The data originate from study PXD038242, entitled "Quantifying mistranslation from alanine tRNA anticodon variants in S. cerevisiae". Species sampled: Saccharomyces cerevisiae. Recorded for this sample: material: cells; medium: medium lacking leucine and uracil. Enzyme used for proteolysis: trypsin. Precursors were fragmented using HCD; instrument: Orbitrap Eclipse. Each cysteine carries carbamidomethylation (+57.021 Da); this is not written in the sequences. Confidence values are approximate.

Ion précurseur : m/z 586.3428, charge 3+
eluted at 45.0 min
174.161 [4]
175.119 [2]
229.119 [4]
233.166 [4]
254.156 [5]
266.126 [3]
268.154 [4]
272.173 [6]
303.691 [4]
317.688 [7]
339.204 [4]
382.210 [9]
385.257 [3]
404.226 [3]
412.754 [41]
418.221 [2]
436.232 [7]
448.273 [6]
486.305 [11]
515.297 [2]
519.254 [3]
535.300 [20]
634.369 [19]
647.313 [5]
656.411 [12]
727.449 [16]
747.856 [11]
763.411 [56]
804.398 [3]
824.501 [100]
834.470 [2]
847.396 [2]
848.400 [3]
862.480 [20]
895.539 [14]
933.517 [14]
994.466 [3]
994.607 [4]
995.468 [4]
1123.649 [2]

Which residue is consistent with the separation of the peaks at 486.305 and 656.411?
Observed 170.106, residue mass 170.106, matched to lysine (K) with acetylation.

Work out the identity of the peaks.
y1 = 175.119 | internal-VE = 229.119 | b2 = 266.126 | b4²⁺ = 268.154 | y2 = 272.173 | b5²⁺ = 317.688 | internal-PAK(+42.01) = 339.204 | b6²⁺ = 382.210 | y3 = 385.257 | y7²⁺ = 412.754 | b3-H2O = 418.221 | b3 = 436.232 | y8²⁺ = 448.273 | y4 = 486.305 | b4 = 535.300 | b5 = 634.369 | y5 = 656.411 | y6 = 727.449 | b6 = 763.411 | y7 = 824.501 | b7 = 862.480 | y8 = 895.539 | b8 = 933.517 | y9 = 994.607 | y10 = 1123.649

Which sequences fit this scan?
HQK(+42.01)VVEVAPAK(+42.01)TLPR
Probability: 90%